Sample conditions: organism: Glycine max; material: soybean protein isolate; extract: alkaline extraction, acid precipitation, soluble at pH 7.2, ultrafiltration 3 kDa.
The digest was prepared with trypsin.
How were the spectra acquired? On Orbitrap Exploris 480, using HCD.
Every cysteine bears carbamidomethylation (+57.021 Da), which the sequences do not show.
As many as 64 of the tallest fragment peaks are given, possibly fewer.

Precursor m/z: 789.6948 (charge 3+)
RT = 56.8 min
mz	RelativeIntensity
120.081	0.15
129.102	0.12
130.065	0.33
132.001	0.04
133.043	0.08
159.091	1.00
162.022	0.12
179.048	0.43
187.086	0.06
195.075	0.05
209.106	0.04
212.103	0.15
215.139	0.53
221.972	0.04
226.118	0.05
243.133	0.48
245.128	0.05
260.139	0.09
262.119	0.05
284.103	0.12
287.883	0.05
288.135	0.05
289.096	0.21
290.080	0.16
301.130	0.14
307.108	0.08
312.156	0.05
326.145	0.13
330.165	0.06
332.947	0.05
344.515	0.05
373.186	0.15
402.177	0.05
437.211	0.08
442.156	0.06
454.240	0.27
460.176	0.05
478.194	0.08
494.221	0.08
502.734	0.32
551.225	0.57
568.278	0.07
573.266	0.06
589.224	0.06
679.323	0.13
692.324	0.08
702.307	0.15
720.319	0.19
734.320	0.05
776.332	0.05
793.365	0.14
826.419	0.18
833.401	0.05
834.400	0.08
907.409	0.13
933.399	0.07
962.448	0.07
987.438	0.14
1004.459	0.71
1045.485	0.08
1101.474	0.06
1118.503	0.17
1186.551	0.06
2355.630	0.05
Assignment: IESEGGFIETWNPNNKPFQC
Reliability: 99%
Formula: C105H151N27O34S | Monoisotopic mass: 2366.0637 Da | Error: -0.5 ppm | Intensity explained: 78% | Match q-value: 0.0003
Explained peaks:
120.081 imm(F)
133.043 imm(C(cam))
159.091 imm(W)
179.048 y1+
212.103 internal NP
215.139 a2+
243.133 b2+
245.128 internal PF
260.139 internal TW-CO
262.119 internal GGF
288.135 internal TW
289.096 y2-H2O+
290.080 y2-NH3+
301.130 internal WN
307.108 y2+
312.156 b3-H2O+
326.145 internal NPN
330.165 b3+
373.186 internal PFQ
402.177 internal TWN
454.240 internal PNNK
494.221 y8-NH3++
502.734 y8++
551.225 y4+
679.323 y5+
692.324 a7+
702.307 b7-H2O+
720.319 b7+
776.332 y6-NH3+
793.365 y6+
833.401 b8+
907.409 y7+
962.448 b9+
987.438 y8-NH3+
1004.459 y8+
1045.485 b10-H2O+
1101.474 y9-NH3+
1118.503 y9+